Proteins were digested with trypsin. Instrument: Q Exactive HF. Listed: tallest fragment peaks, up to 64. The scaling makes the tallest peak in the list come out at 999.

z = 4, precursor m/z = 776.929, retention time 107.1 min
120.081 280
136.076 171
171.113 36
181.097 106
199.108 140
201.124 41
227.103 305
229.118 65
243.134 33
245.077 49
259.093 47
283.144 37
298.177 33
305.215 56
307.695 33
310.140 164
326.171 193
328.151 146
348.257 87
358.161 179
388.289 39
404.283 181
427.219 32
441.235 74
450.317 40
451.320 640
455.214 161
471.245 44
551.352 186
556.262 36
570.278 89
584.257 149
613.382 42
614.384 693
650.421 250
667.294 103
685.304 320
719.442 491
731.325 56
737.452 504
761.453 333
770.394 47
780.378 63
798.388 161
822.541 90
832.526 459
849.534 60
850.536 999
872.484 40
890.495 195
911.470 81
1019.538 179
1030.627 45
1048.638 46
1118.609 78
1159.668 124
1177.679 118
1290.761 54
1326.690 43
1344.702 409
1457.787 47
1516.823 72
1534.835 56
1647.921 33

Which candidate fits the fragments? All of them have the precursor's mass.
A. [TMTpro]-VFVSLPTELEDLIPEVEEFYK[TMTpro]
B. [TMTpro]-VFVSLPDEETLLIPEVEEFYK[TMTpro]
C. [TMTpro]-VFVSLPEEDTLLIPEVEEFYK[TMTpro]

A ([TMTpro]-VFVSLPTELEDLIPEVEEFYK[TMTpro]). Matched ions (b and y): 19 for A, 16 for B and 16 for C.

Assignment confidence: 99%
What each peak is: 120.081 imm(F) | 136.076 imm(Y) | 171.113 int(PT-CO) | 181.097 int(PT-H2O) | 199.108 int(PT) | 201.124 int(SL) | 227.103 int(PE) | 229.118 int(DL) | 243.134 int(EL) | 245.077 int(ED) | 259.093 int(EE) | 298.177 int(SLP) | 305.215 tag ion | 307.695 y(2) 2+ | 310.140 int(PTE-H2O) | 326.171 int(PEV) | 328.151 int(PTE) | 358.161 int(LED) | 404.283 b(1) | 441.235 int(LPTE) | 451.320 y(1) | 455.214 int(PEVE) | 471.245 int(LEDL) | 551.352 b(2) | 570.278 int(PTELE) | 584.257 int(PEVEE) | 614.384 y(2) | 650.421 b(3) | 685.304 int(PTELED) | 719.442 b(4)-H2O | 731.325 int(PEVEEF) | 737.452 b(4) | 761.453 y(3) | 822.541 a(5) | 832.526 b(5)-H2O | 850.536 b(5) | 872.484 y(4)-H2O | 890.495 y(4) | 1019.538 y(5) | 1030.627 b(7)-H2O | 1048.638 b(7) | 1118.609 y(6) | 1159.668 b(8)-H2O | 1177.679 b(8) | 1290.761 b(9) | 1326.690 y(8)-H2O | 1344.702 y(8) | 1457.787 y(9) | 1516.823 b(11)-H2O | 1534.835 b(11) | 1647.921 b(12)